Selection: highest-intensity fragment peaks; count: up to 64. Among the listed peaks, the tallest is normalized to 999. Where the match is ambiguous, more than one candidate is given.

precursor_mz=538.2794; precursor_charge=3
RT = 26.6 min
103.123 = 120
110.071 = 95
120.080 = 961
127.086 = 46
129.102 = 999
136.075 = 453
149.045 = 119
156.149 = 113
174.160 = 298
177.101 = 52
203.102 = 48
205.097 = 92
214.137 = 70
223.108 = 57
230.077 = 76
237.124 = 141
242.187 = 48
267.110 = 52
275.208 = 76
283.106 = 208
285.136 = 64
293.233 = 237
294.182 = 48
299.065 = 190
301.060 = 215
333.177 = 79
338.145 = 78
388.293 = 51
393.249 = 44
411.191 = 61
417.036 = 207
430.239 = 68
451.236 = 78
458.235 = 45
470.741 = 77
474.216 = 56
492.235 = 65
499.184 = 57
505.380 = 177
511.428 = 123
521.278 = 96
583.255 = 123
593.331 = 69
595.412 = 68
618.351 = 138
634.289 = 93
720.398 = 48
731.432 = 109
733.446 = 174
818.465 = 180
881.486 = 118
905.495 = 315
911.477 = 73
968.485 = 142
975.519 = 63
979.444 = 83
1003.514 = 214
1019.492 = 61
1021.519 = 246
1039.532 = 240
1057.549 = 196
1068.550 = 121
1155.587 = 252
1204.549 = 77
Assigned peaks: y2 at 275.208, y3 at 388.293, y5 at 618.351, y6 at 731.432, y7 at 818.465, y8 at 905.495, y9 at 1068.550, y10 at 1155.587, b2 at 205.097, b5 at 458.235, y1-H2O at 129.102, a2 at 177.101, imm(F) at 120.080, imm(Y) at 136.075
Putative peptide: FGGPVSYSSIDDIKK
Confidence: confident
PTMs: none
Formula: C73H113N17O24
Calculated monoisotopic mass: 1611.8144 Da
Mass error: +1.2 ppm
Explained intensity: 41%
Bonds covered: 9 of 14
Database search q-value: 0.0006

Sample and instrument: Protein digestion was performed with trypsin.